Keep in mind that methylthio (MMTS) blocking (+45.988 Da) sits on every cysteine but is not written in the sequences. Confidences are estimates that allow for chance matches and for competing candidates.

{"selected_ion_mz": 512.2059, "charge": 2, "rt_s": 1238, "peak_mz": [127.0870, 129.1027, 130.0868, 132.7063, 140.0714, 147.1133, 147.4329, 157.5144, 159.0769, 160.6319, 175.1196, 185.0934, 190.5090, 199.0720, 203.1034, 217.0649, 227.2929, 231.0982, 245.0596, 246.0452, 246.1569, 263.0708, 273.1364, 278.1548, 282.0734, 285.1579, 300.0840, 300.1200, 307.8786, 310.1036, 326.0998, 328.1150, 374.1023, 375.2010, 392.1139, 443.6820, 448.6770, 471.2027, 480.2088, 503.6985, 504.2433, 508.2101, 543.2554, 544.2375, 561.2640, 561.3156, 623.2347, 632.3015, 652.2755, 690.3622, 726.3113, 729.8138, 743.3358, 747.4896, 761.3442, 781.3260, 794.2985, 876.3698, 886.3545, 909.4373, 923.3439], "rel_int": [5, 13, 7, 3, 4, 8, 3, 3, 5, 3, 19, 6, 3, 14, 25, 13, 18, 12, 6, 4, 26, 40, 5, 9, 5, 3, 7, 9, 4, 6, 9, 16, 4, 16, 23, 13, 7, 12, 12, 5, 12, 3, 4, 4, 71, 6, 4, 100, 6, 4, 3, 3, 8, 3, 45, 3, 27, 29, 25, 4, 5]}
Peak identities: 632.3015 -> y6; 561.2640 -> y5; 761.3442 -> y7; 263.0708 -> b2; 876.3698 -> y8; 246.1569 -> y2; 392.1139 -> b3; 175.1196 -> y1; 375.2010 -> y3; 328.1150 -> b3-CH4SO; 199.0720 -> b2-CH4SO; 480.2088 -> precursor-CH4SO^2; 504.2433 -> y4; 743.3358 -> y7-H2O; 245.0596 -> b2-H2O; 503.6985 -> precursor-NH3^2; 544.2375 -> y5-NH3; 374.1023 -> b3-H2O; 543.2554 -> y5-H2O
Candidates, best first:
- M[+15.9949]DEAGEEAR: 99%
Mods: oxidation on M1 | Elemental formula: C38H62N12O19S | Monoisotopic mass: 1022.3975 Da | Matched intensity: 59%

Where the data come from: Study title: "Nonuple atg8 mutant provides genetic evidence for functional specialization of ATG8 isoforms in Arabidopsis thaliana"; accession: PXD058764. Derived from Arabidopsis thaliana. Experimental condition: strain: Col-0; material: seedlings, 7-day-old; extract: streptavidin pull-down of biotinylated proteins, on-bead trypsin digest. Digest: trypsin. Acquisition: HCD on Orbitrap Exploris 480.